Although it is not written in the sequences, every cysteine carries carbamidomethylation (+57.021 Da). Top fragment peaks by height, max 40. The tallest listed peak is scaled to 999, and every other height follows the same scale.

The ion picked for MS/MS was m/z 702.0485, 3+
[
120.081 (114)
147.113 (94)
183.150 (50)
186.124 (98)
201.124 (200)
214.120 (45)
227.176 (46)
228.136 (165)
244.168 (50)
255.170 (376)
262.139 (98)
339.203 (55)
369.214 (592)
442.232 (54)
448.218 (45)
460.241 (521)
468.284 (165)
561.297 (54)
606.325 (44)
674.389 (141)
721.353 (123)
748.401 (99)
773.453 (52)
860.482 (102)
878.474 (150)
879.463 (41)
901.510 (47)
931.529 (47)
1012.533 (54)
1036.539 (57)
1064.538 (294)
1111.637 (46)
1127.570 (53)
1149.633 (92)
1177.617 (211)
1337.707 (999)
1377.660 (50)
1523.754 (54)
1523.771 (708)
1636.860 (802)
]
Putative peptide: (fo)-IINVIGEPIDERGPIPTDK
Posterior probability: 85%
PTMs: formylation on the N-terminus | Formula: C93H154N24O31 | Precursor error: +1.2 ppm | Explained intensity: 68% | Cleavages seen: 9 of 18 | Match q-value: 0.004 | Measured neutral mass: 2103.124 Da
Explained peaks: 147.113: y1, 262.139: y2, 460.241: y4, 1127.570: y10, 1337.707: y12, 1523.771: y14, 1636.860: y15, 255.170: b2, 369.214: b3, 468.284: b4, 442.232: y4-H2O, 227.176: a2, 186.124: internal NV-CO, 214.120: internal NV, 228.136: internal IN

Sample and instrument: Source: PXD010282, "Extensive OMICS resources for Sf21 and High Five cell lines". Species in the dataset: Spodoptera frugiperda and Trichoplusia ni. The sample: strain: High Five; material: cells; extract: tryptic peptides, high pH reversed-phase prefractionated; method: MaxQuant Andromeda peak list, HCD FTMS. Digestion was done with trypsin. Where isotope peaks gave a fragment's charge, it was converted to its singly charged m/z.